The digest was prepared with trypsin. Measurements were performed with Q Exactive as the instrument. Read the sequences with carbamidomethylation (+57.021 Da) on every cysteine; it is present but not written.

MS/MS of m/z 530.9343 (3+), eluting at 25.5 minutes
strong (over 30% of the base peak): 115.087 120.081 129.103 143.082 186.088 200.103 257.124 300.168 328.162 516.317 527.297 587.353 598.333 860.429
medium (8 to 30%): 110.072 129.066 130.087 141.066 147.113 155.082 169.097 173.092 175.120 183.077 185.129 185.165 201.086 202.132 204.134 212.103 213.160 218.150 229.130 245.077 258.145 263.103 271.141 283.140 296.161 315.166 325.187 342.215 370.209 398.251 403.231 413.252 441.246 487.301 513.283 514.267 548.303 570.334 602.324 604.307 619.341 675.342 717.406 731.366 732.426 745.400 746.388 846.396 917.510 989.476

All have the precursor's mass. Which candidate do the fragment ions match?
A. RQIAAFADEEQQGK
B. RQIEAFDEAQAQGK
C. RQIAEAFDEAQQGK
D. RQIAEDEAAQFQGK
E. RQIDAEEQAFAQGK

B
Matched b and y ions per candidate: 3 for A, 12 for B, 4 for C, 4 for D and 5 for E.

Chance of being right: 0.99
Assignments: imm. F at 120.081, b5 at 598.333, internal-AQG at 257.124, y1-H2O at 129.103, internal-QAQ at 328.162, b7 at 860.429, b4 at 527.297, y2 at 204.134, y4 at 403.231, y1 at 147.113, y6 at 602.324, y5-NH3 at 514.267, internal-AQA at 271.141, a5 at 570.334, b6 at 745.400, y1-NH3 at 130.087, y8 at 846.396, y3-NH3 at 315.166, a6 at 717.406, b8 at 989.476, y7 at 731.366, b3 at 398.251